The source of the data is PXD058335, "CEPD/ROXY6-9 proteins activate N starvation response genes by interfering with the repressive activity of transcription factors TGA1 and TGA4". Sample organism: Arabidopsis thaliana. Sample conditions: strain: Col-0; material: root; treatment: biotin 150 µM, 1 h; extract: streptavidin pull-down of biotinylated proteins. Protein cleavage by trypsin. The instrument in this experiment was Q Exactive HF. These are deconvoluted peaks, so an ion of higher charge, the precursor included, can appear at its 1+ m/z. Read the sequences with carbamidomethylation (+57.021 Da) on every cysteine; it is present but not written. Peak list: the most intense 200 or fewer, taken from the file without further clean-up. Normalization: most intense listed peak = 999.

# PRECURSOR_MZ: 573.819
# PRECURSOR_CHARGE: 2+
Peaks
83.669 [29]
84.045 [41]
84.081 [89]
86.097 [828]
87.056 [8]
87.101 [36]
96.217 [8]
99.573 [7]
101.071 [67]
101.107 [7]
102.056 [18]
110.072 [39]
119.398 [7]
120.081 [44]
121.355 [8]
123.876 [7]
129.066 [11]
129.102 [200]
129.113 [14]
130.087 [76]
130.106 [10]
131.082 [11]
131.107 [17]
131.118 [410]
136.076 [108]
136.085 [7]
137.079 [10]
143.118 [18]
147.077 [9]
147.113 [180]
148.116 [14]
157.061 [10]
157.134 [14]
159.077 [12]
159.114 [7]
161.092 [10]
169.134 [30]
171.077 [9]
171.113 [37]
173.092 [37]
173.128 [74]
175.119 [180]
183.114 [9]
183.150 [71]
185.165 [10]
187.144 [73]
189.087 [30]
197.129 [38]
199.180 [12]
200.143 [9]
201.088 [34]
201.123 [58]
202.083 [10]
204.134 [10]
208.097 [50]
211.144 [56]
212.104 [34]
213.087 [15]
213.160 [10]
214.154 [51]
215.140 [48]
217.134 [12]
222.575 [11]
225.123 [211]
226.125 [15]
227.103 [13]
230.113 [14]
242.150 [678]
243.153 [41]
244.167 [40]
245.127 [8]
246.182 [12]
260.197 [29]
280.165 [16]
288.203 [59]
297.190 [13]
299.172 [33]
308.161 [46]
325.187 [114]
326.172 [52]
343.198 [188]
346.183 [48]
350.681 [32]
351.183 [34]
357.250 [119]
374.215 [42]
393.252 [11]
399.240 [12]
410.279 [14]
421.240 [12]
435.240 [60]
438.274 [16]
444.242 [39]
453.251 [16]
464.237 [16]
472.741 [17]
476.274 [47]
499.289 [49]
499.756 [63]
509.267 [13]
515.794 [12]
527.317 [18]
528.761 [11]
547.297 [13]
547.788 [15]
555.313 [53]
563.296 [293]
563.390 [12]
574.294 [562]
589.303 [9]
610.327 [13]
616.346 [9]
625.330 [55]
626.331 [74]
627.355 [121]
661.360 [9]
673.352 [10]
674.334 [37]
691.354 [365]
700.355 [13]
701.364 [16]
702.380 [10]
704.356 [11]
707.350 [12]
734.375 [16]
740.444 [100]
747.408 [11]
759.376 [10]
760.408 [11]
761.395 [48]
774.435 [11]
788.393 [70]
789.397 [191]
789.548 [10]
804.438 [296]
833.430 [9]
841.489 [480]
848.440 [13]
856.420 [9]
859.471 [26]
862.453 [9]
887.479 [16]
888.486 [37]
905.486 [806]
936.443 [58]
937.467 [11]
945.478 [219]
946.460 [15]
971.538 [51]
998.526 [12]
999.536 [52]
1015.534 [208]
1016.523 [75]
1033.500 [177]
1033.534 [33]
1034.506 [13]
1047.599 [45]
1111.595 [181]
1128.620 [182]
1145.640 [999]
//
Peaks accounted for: 84.045 (imm. Q-NH3), 86.097 (imm. L/I), 87.101 (imm. L/I isotope), 101.071 (imm. Q), 129.113 (imm. R), 175.119 (y1), 187.144 (TL-CO internal), 197.129 (TL-H2O internal), 212.104 (QT-H2O internal), 214.154 (a2), 215.140 (TL internal), 225.123 (b2-NH3), 226.125 (b2-NH3 isotope), 230.113 (QT internal), 242.150 (b2), 243.153 (b2 isotope), 288.203 (y2), 325.187 (b3-H2O), 326.172 (b3-NH3), 343.198 (b3), 346.183 (y5++), 435.240 (y3), 438.274 (b4-H2O), 444.242 (y7-H2O++), 453.251 (y7++), 563.296 (y4), 627.355 (y5-CH4SO), 674.334 (y5-NH3), 691.354 (y5), 740.444 (y6-CH4SO), 804.438 (y6), 841.489 (y7-CH4SO), 887.479 (y7-H2O), 905.486 (y7), 1015.534 (y8-H2O), 1016.523 (y8-NH3)
Assignment: LQTLQQM[Oxidation]IR
Estimated confidence: uncertain, 50%
Alternative assignments: LQTLQQM[Oxidation]LR (uncertain, 50%)